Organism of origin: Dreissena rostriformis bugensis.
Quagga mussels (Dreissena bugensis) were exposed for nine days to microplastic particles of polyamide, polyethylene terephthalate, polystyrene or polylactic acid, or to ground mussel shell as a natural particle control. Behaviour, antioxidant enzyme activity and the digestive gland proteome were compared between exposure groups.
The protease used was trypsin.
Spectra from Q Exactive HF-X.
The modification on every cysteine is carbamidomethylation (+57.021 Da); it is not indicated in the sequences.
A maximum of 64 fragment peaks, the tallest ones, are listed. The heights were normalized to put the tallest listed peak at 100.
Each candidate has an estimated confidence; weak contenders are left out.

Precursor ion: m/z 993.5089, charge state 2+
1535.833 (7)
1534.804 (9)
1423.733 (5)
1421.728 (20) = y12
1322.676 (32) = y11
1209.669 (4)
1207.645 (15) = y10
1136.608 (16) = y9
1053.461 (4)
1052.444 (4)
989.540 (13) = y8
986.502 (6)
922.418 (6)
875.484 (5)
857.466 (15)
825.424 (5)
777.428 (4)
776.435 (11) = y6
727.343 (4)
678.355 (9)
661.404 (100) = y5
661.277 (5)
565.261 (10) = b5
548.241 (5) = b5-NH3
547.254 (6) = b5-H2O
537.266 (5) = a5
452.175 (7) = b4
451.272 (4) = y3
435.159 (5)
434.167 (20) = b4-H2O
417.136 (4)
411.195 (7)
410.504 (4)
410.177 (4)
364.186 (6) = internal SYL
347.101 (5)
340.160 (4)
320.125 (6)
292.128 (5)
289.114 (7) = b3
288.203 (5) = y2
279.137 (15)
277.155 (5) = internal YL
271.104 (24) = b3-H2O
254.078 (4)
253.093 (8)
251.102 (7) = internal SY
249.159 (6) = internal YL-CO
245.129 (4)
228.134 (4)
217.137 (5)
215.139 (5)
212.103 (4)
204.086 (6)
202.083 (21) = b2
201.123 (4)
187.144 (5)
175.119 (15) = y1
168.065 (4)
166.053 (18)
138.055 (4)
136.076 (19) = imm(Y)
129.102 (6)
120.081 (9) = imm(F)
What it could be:
  NSSYLVDAFNVDPIYLR 90%
Modifications: none | Elemental formula: C91H136N22O28 | Precursor mass error: +6.9 ppm | Bond coverage: 13 of 16 | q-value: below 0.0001 | Precursor neutral mass: 1985.003 Da